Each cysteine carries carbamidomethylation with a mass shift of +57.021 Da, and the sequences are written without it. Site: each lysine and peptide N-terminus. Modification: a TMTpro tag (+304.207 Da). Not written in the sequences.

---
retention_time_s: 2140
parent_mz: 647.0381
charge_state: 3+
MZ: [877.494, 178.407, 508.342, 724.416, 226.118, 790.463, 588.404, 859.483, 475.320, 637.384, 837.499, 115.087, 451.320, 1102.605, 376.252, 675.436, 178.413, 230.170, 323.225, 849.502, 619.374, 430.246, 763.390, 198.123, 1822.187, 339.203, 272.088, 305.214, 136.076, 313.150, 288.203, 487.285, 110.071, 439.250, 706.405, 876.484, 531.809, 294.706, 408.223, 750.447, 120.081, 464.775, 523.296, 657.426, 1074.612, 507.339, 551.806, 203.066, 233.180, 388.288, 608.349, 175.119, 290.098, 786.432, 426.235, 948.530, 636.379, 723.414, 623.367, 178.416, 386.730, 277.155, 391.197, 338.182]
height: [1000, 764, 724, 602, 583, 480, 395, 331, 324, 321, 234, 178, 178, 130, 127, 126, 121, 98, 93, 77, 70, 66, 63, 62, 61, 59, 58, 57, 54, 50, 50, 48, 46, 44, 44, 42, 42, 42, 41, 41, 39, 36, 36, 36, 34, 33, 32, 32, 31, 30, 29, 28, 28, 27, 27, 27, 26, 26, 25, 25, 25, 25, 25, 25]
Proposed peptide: AVLSDSPQLSEGK (high)
PTMs: only the fixed ones | Elemental formula: C72[13C]14H145N17[15N]4O28 | Backbone bonds with an ion: 11 of 12 | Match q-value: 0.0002 | From protein: HAUS augmin-like complex subunit 6 (HAUS6, Q7Z4H7) | Position in protein: 547-559 | Taxon: Homo sapiens
Peak assignments: {"y1": 451.320, "y2": 508.342, "y3": 637.384, "y4": 724.416, "y5": 837.499, "y7++": 531.809, "b1": 376.252, "b2": 475.320, "b3": 588.404, "b4": 675.436, "b5": 790.463, "b6": 877.494, "b8": 1102.605, "y3-H2O": 619.374, "y4-H2O": 706.405, "y6-NH3": 948.530, "y7-NH3++": 523.296, "b4-H2O": 657.426, "b6-H2O": 859.483, "a6": 849.502, "a8": 1074.612, "PQ-CO internal": 198.123, "SD internal": 203.066, "PQ internal": 226.118, "SDS-H2O internal": 272.088, "SDS internal": 290.098, "SPQ internal": 313.150, "PQL internal": 339.203, "SPQL internal": 426.235, "intact tag": 305.214}

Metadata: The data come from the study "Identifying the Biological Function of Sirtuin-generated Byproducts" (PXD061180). The sample originates from Homo sapiens. Conditions of this sample: strain: HCT116; material: cell lysate; extract: soluble fraction after 48-58 °C heat gradient; multiplexed treatments: water control, O-acetyl-ADP-ribose, ADP-ribose, nicotinamide, NAD, AMP (1 mM each). The protease used was trypsin. Instrument = Orbitrap Fusion Lumos; fragmentation = HCD.